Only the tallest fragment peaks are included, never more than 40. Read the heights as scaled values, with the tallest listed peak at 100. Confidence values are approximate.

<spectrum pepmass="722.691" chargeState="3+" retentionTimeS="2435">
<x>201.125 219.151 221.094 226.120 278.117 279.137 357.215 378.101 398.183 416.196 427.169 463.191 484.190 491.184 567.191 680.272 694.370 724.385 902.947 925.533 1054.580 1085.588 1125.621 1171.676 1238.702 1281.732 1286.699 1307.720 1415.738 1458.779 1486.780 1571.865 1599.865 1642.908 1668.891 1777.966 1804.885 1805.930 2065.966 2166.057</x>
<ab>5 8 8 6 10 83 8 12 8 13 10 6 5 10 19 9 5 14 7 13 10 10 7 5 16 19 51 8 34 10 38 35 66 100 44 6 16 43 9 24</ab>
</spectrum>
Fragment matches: 201.125 = TV internal, 219.151 = a2, 279.137 = y2, 398.183 = y3-H2O, 416.196 = y3, 567.191 = y4, 680.272 = y5, 902.947 = y15 2+, 1054.580 = b9-H2O, 1171.676 = b10, 1286.699 = b11, 1415.738 = b12, 1458.779 = a13, 1486.780 = b13, 1571.865 = a14, 1599.865 = b14, 1804.885 = y15, 2166.057 = precursor
First choice: VFDPSRRITVDEALC(triox)HPY
Match probability: 40%
Precursor neutral mass: 2165.051 Da

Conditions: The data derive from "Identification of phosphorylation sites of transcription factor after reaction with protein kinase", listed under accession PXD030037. The sample was sourced from Malus domestica. Protease for the digest: chymotrypsin. The experiment used Q Exactive as its mass spectrometer.